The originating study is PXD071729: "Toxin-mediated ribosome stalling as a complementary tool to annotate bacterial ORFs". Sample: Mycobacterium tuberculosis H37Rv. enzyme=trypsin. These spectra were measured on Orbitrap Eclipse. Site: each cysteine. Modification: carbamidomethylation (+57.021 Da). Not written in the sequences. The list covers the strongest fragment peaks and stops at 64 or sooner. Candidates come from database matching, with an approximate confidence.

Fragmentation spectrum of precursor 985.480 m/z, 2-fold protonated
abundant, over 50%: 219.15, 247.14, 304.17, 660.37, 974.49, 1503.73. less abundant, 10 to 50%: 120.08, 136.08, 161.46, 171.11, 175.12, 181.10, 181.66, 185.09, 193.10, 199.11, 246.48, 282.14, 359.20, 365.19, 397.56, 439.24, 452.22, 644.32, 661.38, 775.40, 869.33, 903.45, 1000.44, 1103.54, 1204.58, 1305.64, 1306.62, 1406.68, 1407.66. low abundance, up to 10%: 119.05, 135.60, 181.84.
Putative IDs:
* VFGYPTTTEAQDSTLSPR | 99%
PTMs: none | Theoretical neutral mass: 1968.9429 Da | Cleavages seen: 13 of 17 | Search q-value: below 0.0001 | Source protein: DNA integrity scanning protein DisA (disA, P9WNW5) | Position in protein: 275-292 | Species: Mycobacterium tuberculosis | Precursor neutral mass: 1968.945 Da | Order not shown by the fragments: V1-F2, S13-L15, S16-P17
Assigned peaks: y1 (175.12), y3 (359.20), y6 (660.37), y7 (775.40), y8 (903.45), y9 (974.49), y10 (1103.54), y11 (1204.58), y12 (1305.64), y13 (1406.68), y14 (1503.73), b2 (247.14), b3 (304.17), y12-H2O²⁺ (644.32), a2 (219.15), int. PT-CO (171.11), int. PT-H2O (181.10), int. SP (185.09), int. PT (199.11), imm. F (120.08), imm. Y (136.08)